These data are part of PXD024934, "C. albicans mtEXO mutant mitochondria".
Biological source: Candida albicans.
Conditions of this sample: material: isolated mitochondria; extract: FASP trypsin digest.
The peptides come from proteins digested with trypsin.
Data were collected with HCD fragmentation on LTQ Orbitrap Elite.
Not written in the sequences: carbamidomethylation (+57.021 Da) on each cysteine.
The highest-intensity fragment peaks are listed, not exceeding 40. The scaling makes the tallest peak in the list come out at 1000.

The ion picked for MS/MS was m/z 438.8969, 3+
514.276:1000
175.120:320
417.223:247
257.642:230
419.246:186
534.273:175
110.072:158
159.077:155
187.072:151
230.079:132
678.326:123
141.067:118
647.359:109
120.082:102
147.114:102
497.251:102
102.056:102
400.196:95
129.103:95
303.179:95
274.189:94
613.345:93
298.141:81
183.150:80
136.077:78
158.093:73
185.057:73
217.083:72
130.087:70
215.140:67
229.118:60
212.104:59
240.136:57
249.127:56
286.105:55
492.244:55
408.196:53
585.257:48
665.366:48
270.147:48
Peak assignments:
175.120,y1+
303.179,y3+
417.223,y4+
514.276,y5+
257.642,y5++
613.345,y6+
187.072,b2+
158.093,y1-NH3+
400.196,y4-NH3+
497.251,y5-NH3+
249.127,y5-NH3++
585.257,b6-H2O+
159.077,a2+
212.104,internal-PN
217.083,internal-DT
229.118,internal-LD
102.056,imm. E
Best candidate: GELDTSVVPNGAR - 99%
Calculated monoisotopic mass: 1313.6575 Da
Precursor mass error: +8.6 ppm
Cleavages seen: 6 of 12
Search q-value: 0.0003
Protein match: Mitochondrial outer membrane protein porin (POR1, P83781)
Neutral mass: 1313.669 Da
Residues the ladder does not order: G1-E2, L3-V7, G11-A12